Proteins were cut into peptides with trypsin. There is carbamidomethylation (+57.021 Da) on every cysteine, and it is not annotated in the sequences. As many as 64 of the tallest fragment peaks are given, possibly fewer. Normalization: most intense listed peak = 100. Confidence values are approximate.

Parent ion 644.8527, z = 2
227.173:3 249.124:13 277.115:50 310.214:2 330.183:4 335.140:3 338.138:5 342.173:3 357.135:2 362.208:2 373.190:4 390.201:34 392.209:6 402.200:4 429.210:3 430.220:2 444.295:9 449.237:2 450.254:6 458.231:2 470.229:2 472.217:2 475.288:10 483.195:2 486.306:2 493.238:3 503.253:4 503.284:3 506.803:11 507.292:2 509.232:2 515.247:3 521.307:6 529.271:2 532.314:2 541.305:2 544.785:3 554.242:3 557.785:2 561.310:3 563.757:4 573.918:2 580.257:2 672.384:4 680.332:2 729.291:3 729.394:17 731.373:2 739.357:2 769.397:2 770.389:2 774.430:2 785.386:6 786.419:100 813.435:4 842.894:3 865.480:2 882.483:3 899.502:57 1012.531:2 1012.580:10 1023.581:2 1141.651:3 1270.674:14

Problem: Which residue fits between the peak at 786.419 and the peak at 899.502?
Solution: Gap 113.083: leucine or isoleucine (L/I), residue mass 113.084.

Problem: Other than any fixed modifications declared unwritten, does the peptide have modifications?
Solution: No, nothing to report.

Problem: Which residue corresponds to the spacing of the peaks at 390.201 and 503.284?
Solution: The interval measures 113.083 and matches leucine or isoleucine (L/I), residue mass 113.084.

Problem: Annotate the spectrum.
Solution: 444.295 is y4 | 672.384 is y6 +NN | 729.394 is y7 +G | 786.419 is y8 +G | 899.502 is y9 +I | 450.254 is y9++ | 1012.580 is y10 +I | 506.803 is y10++ | 1141.651 is y11 +E | 277.115 is b2 +FE | 390.201 is b3 +I | 503.284 is b4 +I | 731.373 is b7 +GGN | 541.305 is y5-NH3 | 769.397 is y8-NH3 | 882.483 is y9-NH3 | 249.124 is a2 | 362.208 is a3 | 475.288 is a4 | 227.173 is int II | 342.173 is int IGGN

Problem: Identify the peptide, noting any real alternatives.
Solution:
1. FEIIGGNNGVIR (0.99)

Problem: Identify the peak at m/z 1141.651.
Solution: The signal at m/z 1141.651 is annotated y11: the last 11 residues (EIIGGNNGVIR), charge 1+.

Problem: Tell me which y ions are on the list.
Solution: y4, y6, y7, y8, y9, y10 and y11.